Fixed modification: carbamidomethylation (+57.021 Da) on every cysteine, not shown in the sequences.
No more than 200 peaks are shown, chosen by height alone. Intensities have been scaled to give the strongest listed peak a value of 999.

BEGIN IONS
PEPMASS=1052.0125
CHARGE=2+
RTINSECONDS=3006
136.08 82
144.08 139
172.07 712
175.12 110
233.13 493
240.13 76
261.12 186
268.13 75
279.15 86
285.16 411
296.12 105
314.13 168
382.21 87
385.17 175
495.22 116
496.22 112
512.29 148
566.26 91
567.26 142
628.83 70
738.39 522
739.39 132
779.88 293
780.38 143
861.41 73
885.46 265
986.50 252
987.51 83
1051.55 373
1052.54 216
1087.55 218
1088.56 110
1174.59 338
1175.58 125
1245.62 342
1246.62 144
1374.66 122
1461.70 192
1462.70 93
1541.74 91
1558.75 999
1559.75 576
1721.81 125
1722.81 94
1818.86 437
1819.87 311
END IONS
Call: [Carbamyl]-QLPYPSEASTTFPESHLR
Conf.: very high
Modifications: carbamylation on the N-terminus
Chemical formula: C93H139N25O31
Calculated monoisotopic mass: 2102.0069 Da
Intensity explained: 88%
Backbone bonds with an ion: 14 of 17
Protein match: Gamma-interferon-inducible protein 16 (IFI16, Q16666)
Order not shown by the fragments: P13-E14, S15-L17
Fragment annotation: 175.12 [y1]; 512.29 [y4]; 738.39 [y6]; 885.46 [y7]; 986.50 [y8]; 1087.55 [y9]; 1174.59 [y10]; 1245.62 [y11]; 1374.66 [y12]; 1461.70 [y13]; 1558.75 [y14]; 779.88 [y14++]; 1721.81 [y15]; 861.41 [y15++]; 1818.86 [y16]; 172.07 [b1]; 285.16 [b2]; 382.21 [b3]; 1541.74 [y14-NH3]; 268.13 [b2-NH3]; 144.08 [a1]; 233.13 [int PY-CO]; 261.12 [int PY]; 296.12 [int PSE-H2O]; 314.13 [int PSE]; 385.17 [int PSEA]; 136.08 [imm Y]; 739.39 [y6 isotope]; 780.38 [y14++ isotope]; 987.51 [y8 isotope]; 1088.56 [y9 isotope]; 1175.58 [y10 isotope]; 1246.62 [y11 isotope]; 1462.70 [y13 isotope]; 1559.75 [y14 isotope]; 1722.81 [y15 isotope]; 1819.87 [y16 isotope]

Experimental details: The biological source of the sample is Homo sapiens. Conditions of this sample: clinical group: histologically normal; time: adult; material: natural killer cells; extract: basic reversed-phase peptide fractionation; method: basic reversed-phase fractionation, LTQ Orbitrap Elite; fraction: 12. Protein digestion was performed with trypsin. Fragmentation technique: HCD.